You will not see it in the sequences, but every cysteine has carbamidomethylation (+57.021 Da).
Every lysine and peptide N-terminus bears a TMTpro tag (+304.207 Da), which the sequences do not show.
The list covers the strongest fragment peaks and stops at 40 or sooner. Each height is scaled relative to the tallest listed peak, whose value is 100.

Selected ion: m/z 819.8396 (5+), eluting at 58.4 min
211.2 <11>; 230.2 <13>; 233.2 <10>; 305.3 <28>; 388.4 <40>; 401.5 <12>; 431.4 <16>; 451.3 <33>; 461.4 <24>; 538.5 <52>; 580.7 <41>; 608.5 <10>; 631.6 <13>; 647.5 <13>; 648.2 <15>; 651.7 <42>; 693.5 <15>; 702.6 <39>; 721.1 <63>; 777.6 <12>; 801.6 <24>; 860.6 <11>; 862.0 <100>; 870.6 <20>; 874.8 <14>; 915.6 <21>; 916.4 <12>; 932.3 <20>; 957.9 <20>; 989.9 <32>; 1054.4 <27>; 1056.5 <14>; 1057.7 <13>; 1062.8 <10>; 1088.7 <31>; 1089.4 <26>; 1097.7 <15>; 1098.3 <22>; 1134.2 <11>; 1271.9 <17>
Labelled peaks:
m/z 451.3: y1 +K
m/z 538.5: y2 +S
m/z 651.7: y3 +I
m/z 862.0: y5 +PI
m/z 431.4: y5^2+
m/z 721.1: y7^2+ +FK
m/z 631.6: b2 +YY
m/z 702.6: b3 +A
m/z 801.6: b4 +V
m/z 401.5: b4^2+
m/z 915.6: b5 +N
m/z 1062.8: b6 +F
m/z 874.8: b12^2+
m/z 932.3: b13^2+ +D
m/z 989.9: b14^2+ +D
m/z 1054.4: b15^2+ +E
m/z 1097.7: b16^2+ +S
m/z 1271.9: b19^2+ +YGQ
m/z 1088.7: b16-H2O^2+
m/z 777.6: y8^2+ or y15-H2O^3+
m/z 916.4: b5 M+1
Assignment: YYAVNFPM(+15.99)RDGIDDESYGQIFKPIISK - 99%
Chemical formula: C170[13C]21H291N37[15N]6O53S
Theoretical neutral mass: 4094.1645 Da
Protein match: Histone deacetylase 2 (Hdac2, P70288)

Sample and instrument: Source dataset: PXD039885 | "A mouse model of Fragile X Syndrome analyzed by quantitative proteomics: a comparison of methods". The sample was sourced from Mus musculus. Experimental condition: material: cerebellum; tmt mix: wild type and Fmr1 knockout. Cleaved with trypsin. Instrument: Orbitrap Eclipse (fragmentation by HCD). Fragment tolerance: 0.5 m/z.